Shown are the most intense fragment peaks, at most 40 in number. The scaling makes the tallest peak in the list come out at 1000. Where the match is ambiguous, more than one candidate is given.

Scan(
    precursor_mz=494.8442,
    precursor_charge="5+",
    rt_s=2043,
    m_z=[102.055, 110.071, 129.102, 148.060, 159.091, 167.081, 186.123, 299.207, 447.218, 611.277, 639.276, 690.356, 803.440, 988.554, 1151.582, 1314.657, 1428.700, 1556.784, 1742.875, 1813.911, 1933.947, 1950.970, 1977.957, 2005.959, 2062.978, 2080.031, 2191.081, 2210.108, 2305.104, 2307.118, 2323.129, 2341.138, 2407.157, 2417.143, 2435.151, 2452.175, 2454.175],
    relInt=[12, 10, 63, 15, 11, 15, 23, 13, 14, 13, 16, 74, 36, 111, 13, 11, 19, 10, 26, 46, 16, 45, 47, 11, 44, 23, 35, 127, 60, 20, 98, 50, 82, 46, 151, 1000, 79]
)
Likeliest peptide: EMMKHAWKNYKRYAWGKNE (confidence 99%)
PTMs: none | Formula: C112H164N32O28S2 | Calculated mass: 2469.1834 Da | Intensity explained: 27% | Bond coverage: 10 of 18 | Protein's organism: Bos taurus | Measured neutral mass: 2469.185 Da | Residues whose order the peaks leave open: M3-K4, Y10-W15, G16-N18
Fragment ions: 148.06 y_1, 447.22 y_4, 1314.66 y_10, 1428.70 y_11, 1556.78 y_12, 1742.88 y_13, 1813.91 y_14, 1950.97 y_15, 2210.11 y_17, 2341.14 y_18, 2323.13 b_18, 1933.95 y_15-NH3, 639.28 b_5-H2O, 2005.96 b_15-H2O, 2062.98 b_16-H2O, 2191.08 b_17-H2O, 2305.10 b_18-H2O, 102.06 a_1, 110.07 imm(H), 159.09 imm(W)

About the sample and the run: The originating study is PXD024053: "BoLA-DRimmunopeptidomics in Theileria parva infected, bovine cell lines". Organism: Bos taurus. The peptides were not produced by a protease digestion step.